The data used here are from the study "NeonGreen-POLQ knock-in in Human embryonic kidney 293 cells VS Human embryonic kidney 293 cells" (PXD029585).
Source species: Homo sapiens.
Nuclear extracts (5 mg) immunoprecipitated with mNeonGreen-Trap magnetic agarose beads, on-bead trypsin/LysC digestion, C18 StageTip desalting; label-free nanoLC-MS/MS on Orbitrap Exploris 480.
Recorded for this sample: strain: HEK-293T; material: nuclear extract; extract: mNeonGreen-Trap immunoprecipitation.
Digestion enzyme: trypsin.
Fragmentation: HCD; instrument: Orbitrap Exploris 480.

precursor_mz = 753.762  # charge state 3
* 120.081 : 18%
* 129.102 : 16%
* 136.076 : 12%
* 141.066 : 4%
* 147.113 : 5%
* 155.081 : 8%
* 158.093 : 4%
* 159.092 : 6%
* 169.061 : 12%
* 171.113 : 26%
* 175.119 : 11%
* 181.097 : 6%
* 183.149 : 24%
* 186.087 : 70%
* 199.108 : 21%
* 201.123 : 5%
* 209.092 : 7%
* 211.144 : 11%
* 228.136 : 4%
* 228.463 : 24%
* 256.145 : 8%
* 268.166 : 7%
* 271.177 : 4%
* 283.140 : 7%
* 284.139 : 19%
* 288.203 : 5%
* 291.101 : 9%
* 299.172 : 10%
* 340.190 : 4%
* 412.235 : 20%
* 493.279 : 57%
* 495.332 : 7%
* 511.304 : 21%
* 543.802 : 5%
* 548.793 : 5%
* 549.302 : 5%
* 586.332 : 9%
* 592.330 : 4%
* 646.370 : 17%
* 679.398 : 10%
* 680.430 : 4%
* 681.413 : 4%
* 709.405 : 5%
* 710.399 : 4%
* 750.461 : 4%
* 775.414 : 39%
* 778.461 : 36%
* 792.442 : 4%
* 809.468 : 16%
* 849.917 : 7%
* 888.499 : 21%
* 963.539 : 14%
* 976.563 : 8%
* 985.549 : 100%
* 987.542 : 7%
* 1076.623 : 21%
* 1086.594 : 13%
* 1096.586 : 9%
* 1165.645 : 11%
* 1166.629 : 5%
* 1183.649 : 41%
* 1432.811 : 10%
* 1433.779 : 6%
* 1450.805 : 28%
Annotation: 175.119 = y1; 288.203 = y2; 646.370 = y5; 775.414 = y6; 888.499 = y7; 985.549 = y8; 493.279 = y8^2; 1086.594 = y9; 543.802 = y9^2; 1183.649 = y10; 592.330 = y10^2; 1450.805 = y13; 186.087 = b2; 299.172 = b3; 710.399 = b6; 809.468 = b7; 963.539 = b9; 1076.623 = b10; 1165.645 = y10-18; 1166.629 = y10-17; 1432.811 = y13-18; 1433.779 = y13-17; 169.061 = b2-17; 792.442 = b7-17; 158.093 = a2; 271.177 = a3; 155.081 = int(PG); 171.113 = int(GL); 181.097 = int(PT-18); 183.149 = int(IP-28); 199.108 = int(PT); 211.144 = int(IP); 228.136 = int(NI); 256.145 = int(PW-28); 268.166 = int(PGL); 284.139 = int(PW); 412.235 = int(PWK); 511.304 = int(PWKV); 159.092 = immonium W
Candidates, best first:
* ANIPWKVPGLPTPIENMILR	0.99
Calculated monoisotopic mass: 2258.2609 Da; Matched intensity: 76%; Backbone bonds with an ion: 13 of 19; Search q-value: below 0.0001; Protein match: Pre-mRNA-processing-splicing factor 8 (PRPF8, Q6P2Q9); Protein positions: 722-741; Order not fixed by the main ion series: A1-N2, P4-K6, P8-G9, N16-I18